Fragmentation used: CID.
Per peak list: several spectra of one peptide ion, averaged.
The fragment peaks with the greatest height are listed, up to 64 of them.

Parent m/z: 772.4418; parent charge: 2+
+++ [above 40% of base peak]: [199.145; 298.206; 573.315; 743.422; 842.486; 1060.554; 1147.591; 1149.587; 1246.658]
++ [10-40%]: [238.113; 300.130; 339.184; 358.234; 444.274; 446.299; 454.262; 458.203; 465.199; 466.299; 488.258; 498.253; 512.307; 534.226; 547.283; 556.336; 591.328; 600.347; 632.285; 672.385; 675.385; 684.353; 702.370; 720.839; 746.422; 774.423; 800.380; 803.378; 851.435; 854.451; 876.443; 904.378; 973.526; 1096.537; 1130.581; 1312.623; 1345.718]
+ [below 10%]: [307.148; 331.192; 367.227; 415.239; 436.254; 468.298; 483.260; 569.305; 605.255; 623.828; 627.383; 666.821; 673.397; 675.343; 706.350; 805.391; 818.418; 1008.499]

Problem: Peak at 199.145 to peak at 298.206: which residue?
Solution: Spacing 99.061 -> valine (V), residue mass 99.068.

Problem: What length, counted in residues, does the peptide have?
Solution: It contains 15 residues.

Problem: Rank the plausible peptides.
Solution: VVVVSSMVAVEISPK
Probability correct: 99%

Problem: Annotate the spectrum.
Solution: 743.422 -> y7 | 1147.591 -> y11 | 842.486 -> y8 | 1246.658 -> y12 | 1060.554 -> y10 | 298.206 -> b3 | 199.145 -> b2 | 573.315 -> y5 | 973.526 -> y9 | 672.385 -> y6 | 444.274 -> y4 | 702.370 -> b7 | 1345.718 -> y13 | 466.299 -> b5-H2O | 684.353 -> b7-H2O | 854.451 -> b9-H2O | 1130.581 -> y11-NH3 | 673.397 -> y6 isotope | 331.192 -> y3 | 623.828 -> y12 2+